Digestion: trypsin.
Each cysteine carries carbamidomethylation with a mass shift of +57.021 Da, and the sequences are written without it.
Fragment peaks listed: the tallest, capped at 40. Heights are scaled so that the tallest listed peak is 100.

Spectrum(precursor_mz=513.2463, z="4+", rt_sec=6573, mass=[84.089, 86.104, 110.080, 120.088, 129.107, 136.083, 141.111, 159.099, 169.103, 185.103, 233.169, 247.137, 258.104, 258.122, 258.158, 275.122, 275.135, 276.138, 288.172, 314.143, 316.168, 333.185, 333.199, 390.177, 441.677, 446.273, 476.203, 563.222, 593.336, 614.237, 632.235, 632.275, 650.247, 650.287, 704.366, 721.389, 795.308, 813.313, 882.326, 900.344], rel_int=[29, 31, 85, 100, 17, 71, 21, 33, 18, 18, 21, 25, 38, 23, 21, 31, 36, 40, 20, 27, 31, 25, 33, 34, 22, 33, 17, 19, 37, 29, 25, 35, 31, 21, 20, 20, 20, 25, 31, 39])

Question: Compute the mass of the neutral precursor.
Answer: Subtract 1.00728 from the m/z and multiply the result by 4: 2048.956 Da.

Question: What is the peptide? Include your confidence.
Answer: {"HHSNSSYSPANFQFLWK": "very high"}

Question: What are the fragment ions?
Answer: 275.122 b2; 316.168 y2-NH3; 333.185 y2; 390.177 internal NFQ; 441.677 b8-H2O^2+; 446.273 y3; 476.203 b4; 563.222 b5; 593.336 y4; 632.235 b6-H2O; 650.247 b6; 704.366 y5-NH3; 721.389 y5; 795.308 b7-H2O; 813.313 b7; 882.326 b8-H2O; 900.344 b8